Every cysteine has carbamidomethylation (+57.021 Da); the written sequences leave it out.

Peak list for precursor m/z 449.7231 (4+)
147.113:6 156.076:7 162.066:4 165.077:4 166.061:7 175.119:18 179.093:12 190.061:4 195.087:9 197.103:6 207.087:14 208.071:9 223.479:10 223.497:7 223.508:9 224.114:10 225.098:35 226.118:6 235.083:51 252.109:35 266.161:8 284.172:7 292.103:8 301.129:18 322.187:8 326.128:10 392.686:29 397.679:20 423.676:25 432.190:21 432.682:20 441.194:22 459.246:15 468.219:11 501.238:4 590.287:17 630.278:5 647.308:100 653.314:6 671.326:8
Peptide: SHKDLDKDSVSHYHK
Confidence: strong
Mods: none
Molecular formula: C77H118N24O26
Explained intensity: 16%
Cleavages seen: 5 of 14
Species: Cajanus cajan
Observed mass: 1794.863 Da
Annotated peaks:
- 147.113: y1
- 197.103: a2
- 207.087: b2-H2O
- 225.098: b2
- 266.161: y2-H2O
- 284.172: y2
- 468.219: b4
- 653.314: y5-H2O
- 671.326: y5

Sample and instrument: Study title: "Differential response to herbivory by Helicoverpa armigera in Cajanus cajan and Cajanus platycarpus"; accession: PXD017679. The specimen is from Cajanus cajan. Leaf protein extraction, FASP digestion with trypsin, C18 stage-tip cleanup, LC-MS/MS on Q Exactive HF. Proteins were digested with trypsin. Acquired on Q Exactive HF.